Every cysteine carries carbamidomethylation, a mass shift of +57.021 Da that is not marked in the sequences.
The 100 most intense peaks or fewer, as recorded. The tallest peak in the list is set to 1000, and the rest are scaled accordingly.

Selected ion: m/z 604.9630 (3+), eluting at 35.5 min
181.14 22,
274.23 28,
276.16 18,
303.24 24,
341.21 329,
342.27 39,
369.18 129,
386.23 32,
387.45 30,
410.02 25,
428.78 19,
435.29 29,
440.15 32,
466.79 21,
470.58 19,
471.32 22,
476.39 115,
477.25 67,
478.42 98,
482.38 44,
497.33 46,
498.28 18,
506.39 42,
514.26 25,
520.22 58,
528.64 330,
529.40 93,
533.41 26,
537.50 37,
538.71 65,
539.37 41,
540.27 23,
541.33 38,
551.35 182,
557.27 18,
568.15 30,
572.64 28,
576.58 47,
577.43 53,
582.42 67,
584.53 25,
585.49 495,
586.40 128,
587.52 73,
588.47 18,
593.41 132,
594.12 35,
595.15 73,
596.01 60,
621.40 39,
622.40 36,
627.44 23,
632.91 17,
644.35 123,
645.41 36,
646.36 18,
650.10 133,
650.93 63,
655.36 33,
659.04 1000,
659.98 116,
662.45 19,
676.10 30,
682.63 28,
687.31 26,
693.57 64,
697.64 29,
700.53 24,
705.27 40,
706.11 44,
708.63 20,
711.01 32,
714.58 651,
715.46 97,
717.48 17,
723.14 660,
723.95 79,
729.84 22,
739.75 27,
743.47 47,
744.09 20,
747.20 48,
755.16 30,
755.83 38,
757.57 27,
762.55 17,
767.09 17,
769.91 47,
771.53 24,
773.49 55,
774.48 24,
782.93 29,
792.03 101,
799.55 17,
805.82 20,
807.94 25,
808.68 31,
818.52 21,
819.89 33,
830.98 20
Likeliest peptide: (pyro)-QSGIQFLTHYNTHQR - very high, 99%
Precursor error: -1.7 ppm
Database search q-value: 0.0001
Neutral mass: 1811.867 Da
Peak assignments: 303.24 is y2, 341.21 is a4, 369.18 is b4, 440.15 is y3, 476.39 is y11-H2O^3, 478.42 is y7^2, 497.33 is b5, 498.28 is b5 iso1, 528.64 is y8^2, 541.33 is y4, 585.49 is y9^2, 644.35 is b6, 645.41 is b6 iso1, 650.10 is y10-H2O^2, 655.36 is y5, 659.04 is y10^2, 723.14 is y11^2

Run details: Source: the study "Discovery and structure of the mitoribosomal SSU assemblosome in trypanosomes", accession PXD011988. Material from Trypanosoma brucei brucei TREU927 was analysed. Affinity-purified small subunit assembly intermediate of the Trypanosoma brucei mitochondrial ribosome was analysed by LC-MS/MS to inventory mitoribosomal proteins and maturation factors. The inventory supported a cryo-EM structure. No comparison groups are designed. Conditions of this sample: strain: TREU927; material: affinity-purified mitoribosomal small subunit assembly intermediate. Protease used: trypsin. The experiment used LTQ Orbitrap Elite as its mass spectrometer. Low-resolution MS/MS; allow 0.5 m/z on fragment masses.